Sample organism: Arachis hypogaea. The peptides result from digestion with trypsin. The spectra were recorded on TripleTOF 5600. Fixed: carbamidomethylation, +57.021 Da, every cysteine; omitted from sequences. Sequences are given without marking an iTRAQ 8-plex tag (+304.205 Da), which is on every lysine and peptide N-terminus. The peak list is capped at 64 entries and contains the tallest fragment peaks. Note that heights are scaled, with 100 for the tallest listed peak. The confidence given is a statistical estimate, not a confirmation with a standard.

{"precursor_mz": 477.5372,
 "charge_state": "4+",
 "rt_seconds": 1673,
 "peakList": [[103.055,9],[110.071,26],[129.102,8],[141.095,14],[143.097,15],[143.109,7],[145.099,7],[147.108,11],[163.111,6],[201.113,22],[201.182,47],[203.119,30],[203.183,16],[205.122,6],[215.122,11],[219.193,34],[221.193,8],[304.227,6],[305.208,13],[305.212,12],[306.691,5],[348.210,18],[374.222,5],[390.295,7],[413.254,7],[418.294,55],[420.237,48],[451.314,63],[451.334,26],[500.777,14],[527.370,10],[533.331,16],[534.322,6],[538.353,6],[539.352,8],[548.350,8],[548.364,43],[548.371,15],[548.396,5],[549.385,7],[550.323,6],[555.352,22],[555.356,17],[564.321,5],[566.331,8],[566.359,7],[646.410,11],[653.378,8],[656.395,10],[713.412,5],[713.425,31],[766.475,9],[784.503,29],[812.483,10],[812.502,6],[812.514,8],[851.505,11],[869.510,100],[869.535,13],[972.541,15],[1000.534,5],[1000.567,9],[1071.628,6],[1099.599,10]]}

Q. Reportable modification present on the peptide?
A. No.

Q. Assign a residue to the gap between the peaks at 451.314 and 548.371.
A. A gap of 97.057 fits proline (P), residue mass 97.053.

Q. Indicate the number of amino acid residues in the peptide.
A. Residues: 12.

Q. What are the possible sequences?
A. LHTGVGMVFLPK
P(correct): 0.99
Competing matches: none

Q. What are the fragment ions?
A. 451.314 (y1); 548.371 (y2); 418.294 (b1); 555.356 (b2); 656.395 (b3); 713.425 (b4); 812.502 (b5); 869.510 (b6); 1000.567 (b7); 500.777 (b7++); 550.323 (b8++); 348.210 (b4-H2O++); 851.505 (b6-H2O); 390.295 (a1); 527.370 (a2); 784.503 (a5); 110.071 (H immonium); 305.212 (intact tag)